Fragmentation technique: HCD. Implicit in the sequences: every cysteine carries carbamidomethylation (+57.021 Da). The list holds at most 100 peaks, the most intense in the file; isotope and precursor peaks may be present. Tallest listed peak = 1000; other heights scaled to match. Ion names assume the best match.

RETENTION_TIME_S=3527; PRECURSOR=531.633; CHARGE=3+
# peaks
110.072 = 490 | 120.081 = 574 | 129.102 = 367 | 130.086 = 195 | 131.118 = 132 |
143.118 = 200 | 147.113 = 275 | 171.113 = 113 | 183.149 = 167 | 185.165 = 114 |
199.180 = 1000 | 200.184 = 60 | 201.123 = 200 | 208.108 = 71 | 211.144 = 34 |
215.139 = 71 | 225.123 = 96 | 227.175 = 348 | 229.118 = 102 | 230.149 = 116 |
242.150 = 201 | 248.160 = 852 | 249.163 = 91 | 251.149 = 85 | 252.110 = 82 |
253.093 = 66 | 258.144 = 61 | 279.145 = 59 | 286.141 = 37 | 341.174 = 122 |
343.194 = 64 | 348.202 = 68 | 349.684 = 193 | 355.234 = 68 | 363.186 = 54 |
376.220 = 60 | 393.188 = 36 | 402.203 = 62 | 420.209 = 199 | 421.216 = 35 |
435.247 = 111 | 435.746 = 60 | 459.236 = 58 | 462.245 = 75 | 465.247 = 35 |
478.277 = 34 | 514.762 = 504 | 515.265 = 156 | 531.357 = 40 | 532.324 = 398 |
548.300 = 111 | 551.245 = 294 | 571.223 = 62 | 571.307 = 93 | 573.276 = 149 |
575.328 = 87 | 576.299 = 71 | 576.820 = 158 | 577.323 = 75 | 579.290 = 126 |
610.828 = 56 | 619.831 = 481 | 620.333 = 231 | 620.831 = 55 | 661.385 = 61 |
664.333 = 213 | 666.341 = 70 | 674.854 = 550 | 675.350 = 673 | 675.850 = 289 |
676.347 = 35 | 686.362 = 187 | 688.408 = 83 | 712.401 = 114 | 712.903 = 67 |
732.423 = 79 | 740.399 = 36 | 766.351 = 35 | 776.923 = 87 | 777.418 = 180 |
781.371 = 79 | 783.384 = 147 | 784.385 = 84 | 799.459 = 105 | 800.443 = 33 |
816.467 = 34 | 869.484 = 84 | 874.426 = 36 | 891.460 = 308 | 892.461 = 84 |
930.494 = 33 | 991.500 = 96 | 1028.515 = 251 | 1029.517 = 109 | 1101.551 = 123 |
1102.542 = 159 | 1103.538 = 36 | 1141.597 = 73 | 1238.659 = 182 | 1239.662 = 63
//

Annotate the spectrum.
147.11 [y1]; 248.16 [y2]; 363.19 [y3]; 420.21 [y4]; 551.25 [y5]; 664.33 [y6]; 777.42 [y7]; 891.46 [y8]; 1028.52 [y9]; 514.76 [y9^2]; 1141.60 [y10]; 571.31 [y10^2]; 1238.66 [y11]; 619.83 [y11^2]; 740.40 [y13^2]; 227.18 [b2]; 355.23 [b3]; 816.47 [b7]; 129.10 [y1-H2O]; 130.09 [y1-NH3]; 230.15 [y2-H2O]; 402.20 [y4-H2O]; 874.43 [y8-NH3]; 610.83 [y11-H2O^2]; 674.85 [y12-H2O^2]; 675.35 [y12-NH3^2]; 199.18 [a2]; 183.15 [PI-CO internal]; 211.14 [PI internal]; 242.15 [LQ internal]; 251.15 [IH internal]; 252.11 [HN internal]; 348.20 [PIH internal]; 462.25 [PIHN internal]; 478.28 [IHNL internal]; 575.33 [PIHNL internal]; 688.41 [PIHNLL internal]; 110.07 [imm H]; 200.18 [a2+i]; 249.16 [y2+i]; 421.22 [y4+i]; 515.27 [y9^2+i]; 620.33 [y11^2+i]; 620.83 [y11^2+2i]; 675.85 [y12-NH3^2+i]; 676.35 [y12-NH3^2+2i]; 892.46 [y8+i]; 1029.52 [y9+i]; 1239.66 [y11+i]

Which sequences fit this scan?
ILQPIHNLLMGDTK (0.99)